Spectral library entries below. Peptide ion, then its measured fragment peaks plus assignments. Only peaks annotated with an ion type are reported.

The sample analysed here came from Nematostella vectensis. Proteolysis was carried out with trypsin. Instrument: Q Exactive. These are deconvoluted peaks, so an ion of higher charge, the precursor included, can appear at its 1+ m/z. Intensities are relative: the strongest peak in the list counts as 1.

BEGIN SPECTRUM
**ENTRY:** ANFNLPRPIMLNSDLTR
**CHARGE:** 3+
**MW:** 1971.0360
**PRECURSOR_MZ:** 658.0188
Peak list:
- 1412.766/1.00 y12
- 1639.891/0.71 y14
- 1786.960/0.70 y15
- 1525.845/0.30 y13
- 1297.707/0.28 y11-18
- 186.087/0.18 b2
- 705.350/0.13 y6
- 389.251/0.11 y3
- 1395.739/0.11 y12-17
- 1159.612/0.10 y10
- 169.061/0.08 b2-17
- 818.438/0.07 y7
- 262.118/0.07 internal-NF
- 591.309/0.06 y5
- 1769.933/0.06 y15-17
- 175.119/0.06 y1
- 1622.865/0.06 y14-17
- 430.172/0.05 b4-17
- 254.162/0.05 internal-PR
- 1900.997/0.03 y16
- 234.124/0.03 internal-NF-28
END SPECTRUM
ID confidence: 0.99

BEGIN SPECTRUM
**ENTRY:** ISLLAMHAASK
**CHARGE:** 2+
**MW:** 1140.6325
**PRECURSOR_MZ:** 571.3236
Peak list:
- 86.097/1.00 imm L/I
- 828.438/0.37 y8
- 715.355/0.36 y7
- 1028.555/0.31 y10
- 296.196/0.26 b3-18
- 201.123/0.25 b2
- 941.525/0.23 y9
- 173.129/0.18 a2
- 314.207/0.12 b3
- 644.318/0.12 y6
- 513.277/0.09 y5
- 129.102/0.08 y1-18
- 115.087/0.08 internal-AA-28
- 84.081/0.07 imm K-17
- 147.113/0.07 y1
- 199.181/0.07 internal-LL-28
- 110.071/0.06 imm H
- 143.081/0.06 internal-AA
- 376.220/0.05 y4
- 183.113/0.05 b2-18
- 234.144/0.05 y2
- 227.175/0.04 internal-LL
END SPECTRUM
ID confidence: 0.99

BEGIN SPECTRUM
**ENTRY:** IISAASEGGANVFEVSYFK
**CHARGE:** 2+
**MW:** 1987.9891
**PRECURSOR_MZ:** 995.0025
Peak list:
- 1317.646/1.00 y12
- 1533.719/0.67 y14
- 544.278/0.50 y4
- 199.180/0.44 a2
- 919.456/0.40 y7
- 1446.687/0.38 y13
- 343.197/0.34 internal-ISAA
- 1604.757/0.30 y15
- 227.175/0.29 b2
- 1132.568/0.29 y9
- 1260.626/0.28 y11
- 1762.836/0.28 y17
- 643.345/0.26 y5
- 314.204/0.25 b3
- 772.385/0.20 y6
- 230.113/0.19 internal-SAA
- 294.181/0.19 y2
- 296.196/0.17 b3-18
- 367.234/0.16 b4-18
- 159.076/0.12 internal-SA
- 1018.521/0.11 y8
- 1203.603/0.11 y10
- 457.244/0.11 y3
- 254.150/0.10 internal-ISA-18
- 147.113/0.09 y1
- 456.283/0.08 b5
- 272.161/0.06 internal-ISA
END SPECTRUM
ID confidence: 0.99

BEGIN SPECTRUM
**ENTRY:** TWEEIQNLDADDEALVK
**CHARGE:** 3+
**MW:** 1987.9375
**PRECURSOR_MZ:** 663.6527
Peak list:
- 975.461/1.00 y9
- 860.434/0.52 y8
- 546.220/0.51 b4
- 288.134/0.48 b2
- 789.396/0.39 y7
- 260.139/0.34 a2
- 659.303/0.23 b5
- 674.375/0.21 y6
- 147.113/0.19 y1
- 417.175/0.18 b3
- 159.092/0.18 imm W
- 901.402/0.14 b7
- 559.344/0.14 y5
- 431.141/0.12 internal-ADDE
- 259.092/0.12 internal-EE
- 246.181/0.12 y2
- 200.139/0.12 internal-NL-28
- 641.293/0.11 b5-18
- 228.133/0.11 internal-NL
- 528.210/0.10 b4-18
- 430.300/0.10 y4
- 316.115/0.09 internal-DEA
END SPECTRUM
ID confidence: 0.99

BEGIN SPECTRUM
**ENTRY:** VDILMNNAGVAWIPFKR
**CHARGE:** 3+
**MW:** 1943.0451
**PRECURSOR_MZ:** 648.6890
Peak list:
- 547.335/1.00 y4
- 917.535/0.84 y7
- 1503.785/0.68 y13
- 1073.625/0.59 y9
- 1616.869/0.42 y14
- 328.187/0.38 b3
- 500.287/0.34 y8-17^2
- 1372.748/0.33 y12
- 215.102/0.29 b2
- 660.419/0.26 y5
- 175.119/0.25 y1
- 1144.666/0.19 y10
- 1258.704/0.14 y11
- 187.108/0.13 a2
- 1016.603/0.13 y8
END SPECTRUM
ID confidence: 0.99

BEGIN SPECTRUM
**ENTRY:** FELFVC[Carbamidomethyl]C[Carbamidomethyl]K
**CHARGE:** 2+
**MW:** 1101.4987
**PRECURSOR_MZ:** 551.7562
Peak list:
- 120.081/1.00 imm F
- 249.123/0.64 a2
- 277.118/0.55 b2
- 826.404/0.50 y6
- 86.097/0.34 imm L/I
- 713.308/0.31 y5
- 467.174/0.28 y3
- 566.242/0.19 y4
- 307.143/0.15 y2
- 129.102/0.12 y1-18
- 102.055/0.10 imm E
- 147.113/0.08 y1
- 390.203/0.07 b3
- 84.081/0.07 imm K-17
- 233.165/0.06 internal-LF-28
- 261.159/0.05 internal-LF
- 84.045/0.05 imm E-18
- 955.441/0.04 y7
- 321.068/0.04 internal-C[Carbamidomethyl]C[Carbamidomethyl]
- 133.043/0.04 imm C(cam)
- 130.086/0.03 y1-17
END SPECTRUM
ID confidence: 0.99